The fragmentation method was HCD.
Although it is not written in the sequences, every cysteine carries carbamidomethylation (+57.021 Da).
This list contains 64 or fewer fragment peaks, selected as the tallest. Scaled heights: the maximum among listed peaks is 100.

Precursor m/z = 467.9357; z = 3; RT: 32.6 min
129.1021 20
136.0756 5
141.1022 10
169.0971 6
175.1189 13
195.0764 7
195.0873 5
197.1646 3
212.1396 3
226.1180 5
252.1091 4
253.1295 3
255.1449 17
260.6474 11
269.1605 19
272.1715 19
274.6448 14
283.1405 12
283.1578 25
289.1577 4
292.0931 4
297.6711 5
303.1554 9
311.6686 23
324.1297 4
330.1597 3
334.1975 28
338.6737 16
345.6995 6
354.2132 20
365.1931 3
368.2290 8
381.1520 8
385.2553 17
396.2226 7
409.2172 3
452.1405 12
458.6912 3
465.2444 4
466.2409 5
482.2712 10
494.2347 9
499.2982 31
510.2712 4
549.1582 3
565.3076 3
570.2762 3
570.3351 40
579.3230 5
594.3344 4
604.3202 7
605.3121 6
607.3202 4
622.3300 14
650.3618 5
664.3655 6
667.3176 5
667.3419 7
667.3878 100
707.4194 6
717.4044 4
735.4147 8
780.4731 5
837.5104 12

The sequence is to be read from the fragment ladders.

Precursor m/z 467.9357, charge 3+, neutral mass 1400.785 Da.

We read the y series from the C-terminus, starting from water plus a proton (19.018):
y1 175.1189: +156.1011 = R
y2 272.1715: +97.0526 = P
y3 385.2553: +113.0838 = L/I
y4 499.2982: +114.0429 = N
y5 570.3351: +71.0369 = A
y6 667.3878: +97.0527 = P
y7 780.4731: +113.0853 = L/I
Final y -> MH+: 621.32 = a gap, not read here

b series from the N-terminal end, starting value H+ (1.007):
b(n) 565.3076: +564.3003 = a gap, not read here
b(n) 622.3300: +57.0224 = G
b(n) 735.4147: +113.0847 = L/I

Reading, N- to C-terminus: (564.3003 Da)GLPANLPR (unresolved stretches are given as masses). L is written for L/I.

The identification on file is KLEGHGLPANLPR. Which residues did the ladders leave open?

KLEGH weighs 564.302, for the gap of 564.3003.
Whole peptide: calculated 1400.789 Da, measured 1400.785.

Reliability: high
Peak labels: 141.1022 int PA-CO; 169.0971 int PA; 175.1189 y1; 195.0873 int GH; 252.1091 int GHG; 255.1449 y2-NH3; 272.1715 y2; 274.6448 b5-NH3++; 283.1405 int PAN; 283.1578 b5++; 303.1554 b6-NH3++; 311.6686 b6++; 324.1297 int EGH; 334.1975 y6++; 365.1931 int GHGL; 368.2290 y3-NH3; 381.1520 int EGHG; 385.2553 y3; 396.2226 int LPAN; 482.2712 y4-NH3; 499.2982 y4; 565.3076 b5; 570.3351 y5; 594.3344 a6; 604.3202 b6-H2O; 622.3300 b6; 650.3618 y6-NH3; 667.3878 y6; 707.4194 a7; 717.4044 b7-H2O; 735.4147 b7; 780.4731 y7